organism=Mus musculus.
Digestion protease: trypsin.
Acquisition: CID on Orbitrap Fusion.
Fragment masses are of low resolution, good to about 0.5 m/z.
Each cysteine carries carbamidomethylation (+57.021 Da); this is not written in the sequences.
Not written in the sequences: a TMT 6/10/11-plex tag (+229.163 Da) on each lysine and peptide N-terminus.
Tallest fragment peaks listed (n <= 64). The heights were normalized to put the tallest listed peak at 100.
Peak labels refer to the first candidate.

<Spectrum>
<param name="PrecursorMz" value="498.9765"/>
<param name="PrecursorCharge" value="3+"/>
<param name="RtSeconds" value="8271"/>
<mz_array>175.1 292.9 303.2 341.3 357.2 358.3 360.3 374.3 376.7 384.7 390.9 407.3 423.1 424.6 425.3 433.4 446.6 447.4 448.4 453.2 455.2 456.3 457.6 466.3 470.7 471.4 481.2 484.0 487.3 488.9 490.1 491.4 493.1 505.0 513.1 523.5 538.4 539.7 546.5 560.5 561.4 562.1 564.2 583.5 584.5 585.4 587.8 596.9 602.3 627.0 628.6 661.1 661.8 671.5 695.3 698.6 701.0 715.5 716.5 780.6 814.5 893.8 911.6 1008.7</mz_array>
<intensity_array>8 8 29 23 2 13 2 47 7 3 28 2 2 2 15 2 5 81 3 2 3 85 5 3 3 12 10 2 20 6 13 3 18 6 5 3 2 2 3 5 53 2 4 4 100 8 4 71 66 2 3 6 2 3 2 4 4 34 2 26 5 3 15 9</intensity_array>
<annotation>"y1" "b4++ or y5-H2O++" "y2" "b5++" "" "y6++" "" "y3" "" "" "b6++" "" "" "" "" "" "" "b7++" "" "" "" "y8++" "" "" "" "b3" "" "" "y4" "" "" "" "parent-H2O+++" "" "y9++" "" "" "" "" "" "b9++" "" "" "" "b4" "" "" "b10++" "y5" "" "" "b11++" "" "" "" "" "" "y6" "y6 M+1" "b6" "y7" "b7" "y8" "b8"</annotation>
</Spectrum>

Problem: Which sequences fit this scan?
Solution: AAVLPVLDLAQR (0.99)

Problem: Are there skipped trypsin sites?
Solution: There are none.